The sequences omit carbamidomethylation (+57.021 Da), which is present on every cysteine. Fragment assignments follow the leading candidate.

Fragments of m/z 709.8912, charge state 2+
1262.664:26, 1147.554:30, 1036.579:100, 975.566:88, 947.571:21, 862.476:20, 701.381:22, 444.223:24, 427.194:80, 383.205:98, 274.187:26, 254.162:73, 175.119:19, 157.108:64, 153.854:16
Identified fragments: 444.223 is y4, 1036.579 is y10, 1262.664 is y12, 254.162 is b2, 383.205 is b3, 862.476 is b8, 975.566 is b9, 427.194 is y4-NH3, 947.571 is a9, 701.381 is parent-NH3²⁺
Likeliest peptide: RPEPSPVVLPGRD [probable]
Mods: none; Elemental formula: C62H103N19O19; Calculated monoisotopic mass: 1417.7678 Da; Neutral mass: 1417.768 Da

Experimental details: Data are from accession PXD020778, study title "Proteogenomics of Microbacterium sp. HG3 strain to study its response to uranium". Organism: Microbacterium sp. The sample: strain: HG3. Proteins were proteolysed with trypsin. Run on Q Exactive HF.